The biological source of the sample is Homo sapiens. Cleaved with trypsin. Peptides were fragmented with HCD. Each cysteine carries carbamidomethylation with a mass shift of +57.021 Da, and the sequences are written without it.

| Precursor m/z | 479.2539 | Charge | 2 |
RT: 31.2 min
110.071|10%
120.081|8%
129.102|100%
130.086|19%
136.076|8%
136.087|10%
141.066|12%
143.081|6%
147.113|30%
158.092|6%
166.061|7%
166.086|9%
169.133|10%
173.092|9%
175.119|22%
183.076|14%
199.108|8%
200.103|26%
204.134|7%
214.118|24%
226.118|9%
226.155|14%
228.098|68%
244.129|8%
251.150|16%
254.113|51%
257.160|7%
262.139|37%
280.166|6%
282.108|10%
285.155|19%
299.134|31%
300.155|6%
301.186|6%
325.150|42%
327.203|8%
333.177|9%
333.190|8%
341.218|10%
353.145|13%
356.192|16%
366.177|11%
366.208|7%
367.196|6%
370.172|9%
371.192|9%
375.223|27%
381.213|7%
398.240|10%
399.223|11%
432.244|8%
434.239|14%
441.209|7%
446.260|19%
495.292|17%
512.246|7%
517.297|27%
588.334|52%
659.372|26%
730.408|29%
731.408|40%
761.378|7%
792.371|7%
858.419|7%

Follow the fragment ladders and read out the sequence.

In neutral form, the 2+ precursor at m/z 479.2539 has a mass of 956.493 Da.

y series (read from the C-terminus; start 19.018, water plus a proton):
y1 147.113: +128.095 = K
y2 262.139: +115.026 = D
y3 375.223: +113.084 = L/I
y4 446.260: +71.037 = A
y5 517.297: +71.037 = A
y6 588.334: +71.037 = A
y7 659.372: +71.038 = A
y8 730.408: +71.036 = A
MH+ minus the last y ion: 227.09 = residues not identified by this step

b series, reading in from the N-terminus, initial value a proton (1.007):
b? 228.098: +227.091 = residues not identified by this step
b? 299.134: +71.036 = A
b? 370.172: +71.038 = A
b? 441.209: +71.037 = A
b? 512.246: +71.037 = A

Putting the steps together: [227.091 Da]AAAAALDK. This is not a full sequence. Read L as L or I.

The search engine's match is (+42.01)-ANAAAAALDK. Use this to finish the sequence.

The gap of 227.091 is (+42.01)-AN, calculated 227.091.
Peptide mass: 956.493 Da (calculated).

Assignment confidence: very high, 99%
Identified fragments:
- 129.102: y1-18
- 130.086: y1-17
- 143.081: int(AA)
- 147.113: y1
- 200.103: a2
- 214.118: int(AAA)
- 228.098: b2
- 244.129: y2-18
- 262.139: y2
- 282.108: b3-17
- 285.155: int(AAAA)
- 299.134: b3
- 300.155: int(ALD)
- 327.203: int(AAAL)
- 353.145: b4-17
- 370.172: b4
- 371.192: int(AALD)
- 375.223: y3
- 441.209: b5
- 446.260: y4
- 512.246: b6
- 517.297: y5
- 588.334: y6
- 659.372: y7
- 730.408: y8